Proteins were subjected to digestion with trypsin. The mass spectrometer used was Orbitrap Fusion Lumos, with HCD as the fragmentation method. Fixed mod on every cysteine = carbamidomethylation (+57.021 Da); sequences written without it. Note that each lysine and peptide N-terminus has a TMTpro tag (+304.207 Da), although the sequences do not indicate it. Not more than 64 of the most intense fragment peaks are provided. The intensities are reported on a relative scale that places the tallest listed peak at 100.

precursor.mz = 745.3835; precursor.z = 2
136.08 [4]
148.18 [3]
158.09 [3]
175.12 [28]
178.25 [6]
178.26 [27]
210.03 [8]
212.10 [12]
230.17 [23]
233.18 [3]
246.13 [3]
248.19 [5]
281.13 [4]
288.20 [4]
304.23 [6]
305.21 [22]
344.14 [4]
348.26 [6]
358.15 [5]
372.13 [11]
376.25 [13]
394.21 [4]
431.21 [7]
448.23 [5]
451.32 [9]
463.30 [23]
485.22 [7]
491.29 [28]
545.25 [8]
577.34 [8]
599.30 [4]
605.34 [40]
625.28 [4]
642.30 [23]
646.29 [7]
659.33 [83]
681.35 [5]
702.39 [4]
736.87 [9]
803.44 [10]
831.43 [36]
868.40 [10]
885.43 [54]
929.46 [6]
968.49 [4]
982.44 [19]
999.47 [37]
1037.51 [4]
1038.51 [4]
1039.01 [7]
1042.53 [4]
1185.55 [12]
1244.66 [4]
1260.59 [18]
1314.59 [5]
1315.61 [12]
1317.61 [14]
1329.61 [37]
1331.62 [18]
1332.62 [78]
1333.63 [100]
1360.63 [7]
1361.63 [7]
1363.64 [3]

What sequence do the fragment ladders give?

Precursor m/z 745.3835, charge 2+, neutral mass 1488.752 Da.

The y ions, taken from the C-terminus, build up from water plus a proton (19.018):
y1 175.12: +156.10 = R
y2 288.20: +113.08 = L/I
y3 448.23: +160.03 = C(+57.02)
y5 659.33: +211.10 = a gap (could be N + P, in either order)
y7 885.43: +226.10 = a gap (could be E + P, in either order)
y8 999.47: +114.04 = N
From the end of the y ladder to the whole peptide (MH+): 490.29 = W with the terminal +304.21

b ions: N-terminus first, starting mass one proton (1.007):
b1 491.29: +490.28 = W with the terminal +304.21
b2 605.34: +114.05 = N
b3 702.39: +97.05 = P
b4 831.43: +129.04 = E
b6 1042.53: +211.10 = a gap (could be N + P, in either order)
From the final b ion to the full peptide (MH+, water subtracted): 429.22 = residues left unassigned

What the steps support is WNPE[211.10 Da]CLR; they leave the rest open. L stands for leucine or isoleucine, which have the same mass.

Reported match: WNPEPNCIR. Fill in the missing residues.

211.10: PN, 211.096 by calculation
The whole peptide comes to 1488.747 Da, against 1488.752 measured.

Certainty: 0.99
Annotated peaks:
- 659.33: y5
- 885.43: y7
- 605.34: b2
- 999.47: y8
- 831.43: b4
- 175.12: y1
- 491.29: b1
- 642.30: y5-NH3
- 463.30: a1
- 305.21: tag ion
- 982.44: y8-NH3
- 212.10: internal NP
- 372.13: internal PNC
- 803.44: a4
- 868.40: y7-NH3
- 736.87: precursor-NH3 2+
- 545.25: y4-NH3
- 577.34: a2
- 485.22: internal PNCI
- 431.21: y3-NH3
- 448.23: y3
- 702.39: b3
- 288.20: y2
- 1042.53: b6
- 158.09: y1-NH3